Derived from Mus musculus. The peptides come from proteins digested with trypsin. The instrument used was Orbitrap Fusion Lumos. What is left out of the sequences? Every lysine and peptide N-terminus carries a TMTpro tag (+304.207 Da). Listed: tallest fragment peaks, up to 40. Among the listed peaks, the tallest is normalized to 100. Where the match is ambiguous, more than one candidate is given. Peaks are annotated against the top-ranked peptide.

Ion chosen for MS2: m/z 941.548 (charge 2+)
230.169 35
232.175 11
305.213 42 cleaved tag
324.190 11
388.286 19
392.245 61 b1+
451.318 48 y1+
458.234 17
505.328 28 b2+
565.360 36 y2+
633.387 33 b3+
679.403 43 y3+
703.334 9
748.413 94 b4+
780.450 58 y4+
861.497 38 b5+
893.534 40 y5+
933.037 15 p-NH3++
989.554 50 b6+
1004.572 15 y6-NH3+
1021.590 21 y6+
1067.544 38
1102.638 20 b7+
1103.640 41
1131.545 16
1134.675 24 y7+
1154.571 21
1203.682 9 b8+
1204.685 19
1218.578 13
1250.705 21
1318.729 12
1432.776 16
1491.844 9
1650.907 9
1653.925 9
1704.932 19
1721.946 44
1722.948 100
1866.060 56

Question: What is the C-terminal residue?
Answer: Lysine, written K.

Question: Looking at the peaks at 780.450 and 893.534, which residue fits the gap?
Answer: The peaks are 113.084 apart, matching leucine or isoleucine (L/I) with residue mass 113.084.

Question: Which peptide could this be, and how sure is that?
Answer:
* SLQDLQLTNNK: 99%

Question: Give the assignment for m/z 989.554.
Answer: The peak at m/z 989.554 is the ion b6+, which here means the first 6 residues (SLQDLQ), charge 1+.